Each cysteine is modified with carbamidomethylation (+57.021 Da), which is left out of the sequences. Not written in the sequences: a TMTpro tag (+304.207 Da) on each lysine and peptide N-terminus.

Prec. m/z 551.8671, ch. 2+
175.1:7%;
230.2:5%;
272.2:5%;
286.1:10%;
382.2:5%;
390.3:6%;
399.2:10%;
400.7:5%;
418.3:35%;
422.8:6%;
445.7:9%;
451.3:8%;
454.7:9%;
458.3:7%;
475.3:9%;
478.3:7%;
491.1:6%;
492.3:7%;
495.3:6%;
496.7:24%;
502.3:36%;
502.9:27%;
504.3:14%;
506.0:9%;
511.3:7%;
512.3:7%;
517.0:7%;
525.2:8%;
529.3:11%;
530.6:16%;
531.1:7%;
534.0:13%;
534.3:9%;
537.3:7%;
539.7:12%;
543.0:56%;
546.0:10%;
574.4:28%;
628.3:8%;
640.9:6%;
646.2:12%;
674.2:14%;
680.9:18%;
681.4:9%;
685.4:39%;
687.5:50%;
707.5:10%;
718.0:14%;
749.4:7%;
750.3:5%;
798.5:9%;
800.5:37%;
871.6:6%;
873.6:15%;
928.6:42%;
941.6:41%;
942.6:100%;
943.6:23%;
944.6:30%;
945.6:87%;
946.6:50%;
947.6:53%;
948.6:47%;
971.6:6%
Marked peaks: y1+ = 175.1, y2-NH3+ = 286.1, a1+ = 390.3, y3-NH3+ = 399.2, b1+ = 418.3, b2-NH3+ = 458.3, b2+ = 475.3, y4-H2O+ = 511.3, y4+ = 529.3, p-H2O++ = 543.0, b3+ = 574.4, y5+ = 628.3, y6+ = 685.4, b4+ = 687.5, b5+ = 800.5, b6+ = 928.6
Potential peptides:
- LGVLLQR 0.80
- LGVLIQR 0.20
These differ only by I and L, which have the same mass.
Precursor neutral mass: 1101.720 Da

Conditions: The sample was taken from Streptomyces formicae. Recorded for this sample: material: whole-cell biomass; medium: SFM agar; time: 5 days growth. Proteolytic enzyme: trypsin. For these measurements the instrument was Orbitrap Eclipse and fragmentation was done by CID. The fragment scans are low resolution (about ±0.5 m/z).